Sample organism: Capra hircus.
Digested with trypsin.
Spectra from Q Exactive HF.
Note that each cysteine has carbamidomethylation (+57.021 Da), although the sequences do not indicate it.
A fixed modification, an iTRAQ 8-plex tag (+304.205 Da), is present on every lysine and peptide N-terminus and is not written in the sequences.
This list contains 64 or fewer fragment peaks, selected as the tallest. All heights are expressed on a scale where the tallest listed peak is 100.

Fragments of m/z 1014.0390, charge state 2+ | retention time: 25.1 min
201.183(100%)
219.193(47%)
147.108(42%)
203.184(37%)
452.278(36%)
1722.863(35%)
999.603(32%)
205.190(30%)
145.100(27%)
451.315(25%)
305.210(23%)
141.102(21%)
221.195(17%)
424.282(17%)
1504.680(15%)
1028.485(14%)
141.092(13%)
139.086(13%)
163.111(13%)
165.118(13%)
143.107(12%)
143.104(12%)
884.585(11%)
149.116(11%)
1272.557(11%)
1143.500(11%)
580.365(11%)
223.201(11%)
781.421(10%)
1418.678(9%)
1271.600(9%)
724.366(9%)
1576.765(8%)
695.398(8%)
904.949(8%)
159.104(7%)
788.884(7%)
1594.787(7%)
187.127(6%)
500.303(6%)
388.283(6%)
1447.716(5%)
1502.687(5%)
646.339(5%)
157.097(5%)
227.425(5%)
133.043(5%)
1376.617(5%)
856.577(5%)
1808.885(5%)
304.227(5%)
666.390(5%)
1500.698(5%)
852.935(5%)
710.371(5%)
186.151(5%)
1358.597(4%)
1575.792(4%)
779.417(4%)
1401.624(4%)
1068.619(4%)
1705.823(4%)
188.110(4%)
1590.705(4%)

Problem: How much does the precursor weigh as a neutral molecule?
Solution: With 1.00728 as the proton mass, (m/z − 1.00728) × 2 = 2026.063 Da.

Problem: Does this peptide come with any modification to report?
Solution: No, none.

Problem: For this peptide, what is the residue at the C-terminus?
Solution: Residue: lysine (K).

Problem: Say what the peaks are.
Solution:
451.315: y1+
580.365: y2+
1028.485: y5+
1143.500: y6+
1575.792: y7+
452.278: b1+
884.585: b2+
999.603: b3+
1447.716: b6+
724.366: b6++
1576.765: b7+
788.884: b7++
424.282: a1+
856.577: a2+
133.043: imm C(cam)
305.210: cleaved tag

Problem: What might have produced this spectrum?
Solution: FKDCCQEK (0.95)

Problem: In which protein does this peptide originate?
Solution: Vitamin D-binding protein (GC, Q3MHN5, Bos taurus), residues 295 to 302 (other genes whose proteins hold it: 1).